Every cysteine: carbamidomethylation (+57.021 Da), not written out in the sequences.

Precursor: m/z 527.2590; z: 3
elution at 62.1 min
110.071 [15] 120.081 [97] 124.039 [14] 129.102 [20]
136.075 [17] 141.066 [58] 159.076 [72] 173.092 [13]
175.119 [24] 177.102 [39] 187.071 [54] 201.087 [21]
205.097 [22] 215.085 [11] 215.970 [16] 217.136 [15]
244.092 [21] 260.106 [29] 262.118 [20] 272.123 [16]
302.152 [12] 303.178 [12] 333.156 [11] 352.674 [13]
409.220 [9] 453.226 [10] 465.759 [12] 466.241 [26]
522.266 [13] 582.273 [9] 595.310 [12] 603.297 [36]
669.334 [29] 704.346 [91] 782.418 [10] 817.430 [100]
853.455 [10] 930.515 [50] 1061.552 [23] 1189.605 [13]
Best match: GEGFGAMIITHYQR [99%]
Modifications: none | Elemental formula: C70H106N20O20S | Theoretical neutral mass: 1578.7613 Da | Mass error: -3.9 ppm | Share of listed intensity explained: 76% | Cleavages seen: 11 of 13 | Source protein: Fe-S cluster assembly ATPase SufC (sufC, A0AAX1K0V3) | Position in protein: 193-206 | Observed mass: 1578.755 Da
Interpreted peaks: 175.119: y1 | 303.178: y2 | 466.241: y3 | 603.297: y4 | 302.152: y4++ | 704.346: y5 | 352.674: y5++ | 817.430: y6 | 409.220: y6++ | 930.515: y7 | 465.759: y7++ | 1061.552: y8 | 1189.605: y10 | 595.310: y10++ | 187.071: b2 | 244.092: b3 | 159.076: a2 | 177.102: int GF-CO | 205.097: int GF | 260.106: int GAM | 262.118: int GFG | 333.156: int GFGA | 110.071: imm H | 120.081: imm F | 136.075: imm Y

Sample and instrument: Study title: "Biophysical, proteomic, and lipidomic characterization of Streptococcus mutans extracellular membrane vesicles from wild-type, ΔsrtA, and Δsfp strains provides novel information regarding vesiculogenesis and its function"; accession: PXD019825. The sample was obtained from Streptococcus mutans serotype C. Sample details: material: cytoplasmic membrane; medium: Terleckyj defined medium; genotype: srtA deletion. Protease: trypsin. MS instrument: Q Exactive HF.